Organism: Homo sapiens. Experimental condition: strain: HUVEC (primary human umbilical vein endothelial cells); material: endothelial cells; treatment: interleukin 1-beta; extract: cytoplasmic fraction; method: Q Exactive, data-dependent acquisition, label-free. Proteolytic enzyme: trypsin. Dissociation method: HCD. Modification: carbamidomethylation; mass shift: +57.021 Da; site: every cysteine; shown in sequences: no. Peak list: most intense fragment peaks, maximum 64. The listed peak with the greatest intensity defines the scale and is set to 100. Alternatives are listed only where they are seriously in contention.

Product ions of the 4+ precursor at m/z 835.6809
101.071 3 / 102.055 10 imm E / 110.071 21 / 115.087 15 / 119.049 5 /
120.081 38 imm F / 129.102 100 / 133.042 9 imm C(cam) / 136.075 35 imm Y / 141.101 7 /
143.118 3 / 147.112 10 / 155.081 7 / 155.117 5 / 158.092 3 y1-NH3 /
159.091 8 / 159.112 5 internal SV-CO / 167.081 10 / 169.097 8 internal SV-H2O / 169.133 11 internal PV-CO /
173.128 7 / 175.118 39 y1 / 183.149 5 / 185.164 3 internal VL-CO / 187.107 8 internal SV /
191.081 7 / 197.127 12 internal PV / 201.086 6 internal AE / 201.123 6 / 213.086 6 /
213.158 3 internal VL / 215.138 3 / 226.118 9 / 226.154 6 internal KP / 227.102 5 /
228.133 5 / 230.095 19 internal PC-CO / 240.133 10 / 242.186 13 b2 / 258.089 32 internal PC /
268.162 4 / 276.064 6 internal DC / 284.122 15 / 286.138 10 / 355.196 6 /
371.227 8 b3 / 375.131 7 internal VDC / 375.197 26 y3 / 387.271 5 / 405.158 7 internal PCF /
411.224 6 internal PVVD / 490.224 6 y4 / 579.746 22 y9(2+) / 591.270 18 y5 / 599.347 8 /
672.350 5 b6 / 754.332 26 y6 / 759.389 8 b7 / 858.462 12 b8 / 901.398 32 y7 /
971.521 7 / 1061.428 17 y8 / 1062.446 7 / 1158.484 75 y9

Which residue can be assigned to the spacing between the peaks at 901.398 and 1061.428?
The gap equals 160.030 and corresponds to cysteine (C) with carbamidomethylation, which has a residue mass of 160.031.

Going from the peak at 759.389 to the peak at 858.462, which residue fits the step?
Observed 99.073, residue mass 99.068, matched to valine (V).

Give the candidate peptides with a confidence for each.
LKETAESVLKKPVVDCVVSVPCFYTDAER 0.99

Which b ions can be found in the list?
b2, b3, b6, b7 and b8.